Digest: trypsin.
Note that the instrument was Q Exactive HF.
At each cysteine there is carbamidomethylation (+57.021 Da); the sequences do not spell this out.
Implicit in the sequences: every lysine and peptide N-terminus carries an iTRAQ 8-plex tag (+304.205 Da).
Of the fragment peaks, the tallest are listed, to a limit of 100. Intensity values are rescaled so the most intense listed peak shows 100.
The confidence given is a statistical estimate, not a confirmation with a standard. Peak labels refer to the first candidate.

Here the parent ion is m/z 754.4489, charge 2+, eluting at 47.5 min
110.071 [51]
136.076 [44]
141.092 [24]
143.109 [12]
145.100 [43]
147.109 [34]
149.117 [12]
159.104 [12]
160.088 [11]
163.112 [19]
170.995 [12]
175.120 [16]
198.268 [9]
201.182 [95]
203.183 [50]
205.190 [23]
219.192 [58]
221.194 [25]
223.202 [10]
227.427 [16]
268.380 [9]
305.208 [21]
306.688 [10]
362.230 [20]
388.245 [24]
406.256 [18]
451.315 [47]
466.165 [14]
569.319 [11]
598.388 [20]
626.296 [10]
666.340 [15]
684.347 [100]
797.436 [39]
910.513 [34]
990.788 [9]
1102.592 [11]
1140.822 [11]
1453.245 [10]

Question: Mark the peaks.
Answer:
451.315 → y1
598.388 → y2
406.256 → b1
569.319 → b2
684.347 → b3
797.436 → b4
910.513 → b5
666.340 → b3-18
136.076 → imm(Y)
305.208 → whole tag

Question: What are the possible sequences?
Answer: TYDLLFK 0.99

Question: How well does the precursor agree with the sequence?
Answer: By calculation the m/z is 754.4526, which means an error of -5.0 ppm.